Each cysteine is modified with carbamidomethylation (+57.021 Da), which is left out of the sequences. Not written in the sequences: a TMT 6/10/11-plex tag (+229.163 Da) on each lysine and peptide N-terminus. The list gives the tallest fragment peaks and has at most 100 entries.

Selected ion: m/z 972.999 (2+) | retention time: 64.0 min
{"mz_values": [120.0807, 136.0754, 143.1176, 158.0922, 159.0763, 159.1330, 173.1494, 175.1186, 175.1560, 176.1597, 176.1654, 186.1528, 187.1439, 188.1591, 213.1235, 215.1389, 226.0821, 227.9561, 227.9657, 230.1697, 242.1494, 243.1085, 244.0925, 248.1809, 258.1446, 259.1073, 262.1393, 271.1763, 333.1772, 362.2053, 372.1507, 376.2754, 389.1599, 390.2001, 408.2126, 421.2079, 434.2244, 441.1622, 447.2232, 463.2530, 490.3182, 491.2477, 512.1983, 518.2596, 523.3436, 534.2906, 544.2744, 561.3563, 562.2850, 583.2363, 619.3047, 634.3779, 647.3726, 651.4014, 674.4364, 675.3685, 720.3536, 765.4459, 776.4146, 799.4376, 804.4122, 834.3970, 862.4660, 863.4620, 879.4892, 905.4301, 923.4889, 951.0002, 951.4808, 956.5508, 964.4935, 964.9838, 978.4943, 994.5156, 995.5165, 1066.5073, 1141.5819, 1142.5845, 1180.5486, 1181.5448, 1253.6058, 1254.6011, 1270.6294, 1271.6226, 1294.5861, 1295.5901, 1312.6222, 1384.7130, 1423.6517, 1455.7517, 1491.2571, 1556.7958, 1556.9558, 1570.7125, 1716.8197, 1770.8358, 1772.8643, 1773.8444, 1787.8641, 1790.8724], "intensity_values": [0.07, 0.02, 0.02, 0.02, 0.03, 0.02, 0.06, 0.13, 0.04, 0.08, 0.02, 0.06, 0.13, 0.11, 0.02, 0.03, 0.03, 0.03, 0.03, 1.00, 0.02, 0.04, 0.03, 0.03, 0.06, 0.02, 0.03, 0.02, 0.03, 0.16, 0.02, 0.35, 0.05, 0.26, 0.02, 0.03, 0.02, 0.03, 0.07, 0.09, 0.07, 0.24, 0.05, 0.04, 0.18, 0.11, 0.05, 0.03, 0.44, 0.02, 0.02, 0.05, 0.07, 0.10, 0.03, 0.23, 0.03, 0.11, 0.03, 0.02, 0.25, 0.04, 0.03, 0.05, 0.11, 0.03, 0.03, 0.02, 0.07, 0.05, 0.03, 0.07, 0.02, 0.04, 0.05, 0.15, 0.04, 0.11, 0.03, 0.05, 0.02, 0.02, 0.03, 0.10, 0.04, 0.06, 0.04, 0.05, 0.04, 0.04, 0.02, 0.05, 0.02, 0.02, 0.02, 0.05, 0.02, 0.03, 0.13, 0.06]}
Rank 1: CTAIEFDNNQFK
Confidence in the match: high
Mods: only the fixed ones | Molecular formula: C80[13C]8H135N19[15N]2O26S | Share of listed intensity explained: 60% | Bond coverage: 11 of 11 | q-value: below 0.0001 | Source protein: Apolipophorins (apolpp, Q9V496) | Residues the ladder does not order: none
Fragment ions: 120.08 immonium F, 230.17 cleaved tag, 243.11 int(NQ), 362.21 a1, 376.28 y1, 390.20 b1, 463.25 a2, 491.25 b2, 523.34 y2, 534.29 a3, 544.27 b3-H2O, 562.29 b3, 634.38 y3-NH3, 647.37 a4, 651.40 y3, 675.37 b4, 765.45 y4, 776.41 a5, 804.41 b5, 862.47 y5-NH3, 879.49 y5, 923.49 a6, 951.48 b6, 994.52 y6, 1066.51 b7, 1141.58 y7, 1180.55 b8, 1253.61 y8-NH3, 1254.60 y8-NH3 13C, 1270.63 y8, 1294.59 b9

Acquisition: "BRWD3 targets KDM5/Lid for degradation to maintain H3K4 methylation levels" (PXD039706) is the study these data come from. The sample was obtained from Drosophila melanogaster. Experimental condition: material: embryos; time: 18-24 h after egg laying; extract: anti-HA immunoprecipitation; mixed conditions: BRWD3-HA IP and Oregon-R control IP, 3 replicates each. The proteins had been digested by trypsin. The instrument in this experiment was Orbitrap Fusion; ions were fragmented by HCD.